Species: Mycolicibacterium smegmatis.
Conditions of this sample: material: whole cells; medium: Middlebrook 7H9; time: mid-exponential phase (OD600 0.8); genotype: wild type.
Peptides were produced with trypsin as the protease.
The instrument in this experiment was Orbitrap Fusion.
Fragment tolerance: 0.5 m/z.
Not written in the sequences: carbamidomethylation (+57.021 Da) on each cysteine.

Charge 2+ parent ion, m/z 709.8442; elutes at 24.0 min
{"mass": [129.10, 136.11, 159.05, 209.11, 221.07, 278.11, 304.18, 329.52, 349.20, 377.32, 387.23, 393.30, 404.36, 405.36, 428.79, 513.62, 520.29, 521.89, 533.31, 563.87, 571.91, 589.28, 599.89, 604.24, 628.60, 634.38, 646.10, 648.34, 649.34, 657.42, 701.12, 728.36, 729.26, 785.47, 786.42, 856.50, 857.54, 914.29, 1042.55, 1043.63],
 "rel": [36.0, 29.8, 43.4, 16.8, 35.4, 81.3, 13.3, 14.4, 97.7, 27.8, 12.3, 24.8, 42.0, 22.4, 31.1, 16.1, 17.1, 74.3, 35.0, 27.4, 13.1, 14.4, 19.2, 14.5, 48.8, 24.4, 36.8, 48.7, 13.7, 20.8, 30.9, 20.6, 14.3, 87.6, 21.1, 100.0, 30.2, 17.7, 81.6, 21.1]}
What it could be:
- YGGVWAHDETRK (confidence 0.99)
Mods: none; Intensity explained: 78%; Cleavages seen: 9 of 11; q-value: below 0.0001; Species: Mycolicibacterium smegmatis
Labelled peaks: {"y1-H2O": 129.10, "immonium W": 159.05, "b2": 221.07, "b3": 278.11, "a4": 349.20, "b4": 377.32, "y3-NH3": 387.23, "y6++": 393.30, "y3": 404.36, "y7++": 428.79, "y8++": 521.89, "y4": 533.31, "y10++": 599.89, "y11++": 628.60, "b6": 634.38, "y5": 648.34, "y5 iso1": 649.34, "prec-H2O++": 701.12, "y6": 785.47, "y6 iso1": 786.42, "y7": 856.50, "y7 iso1": 857.54, "y8": 1042.55, "y8 iso1": 1043.63}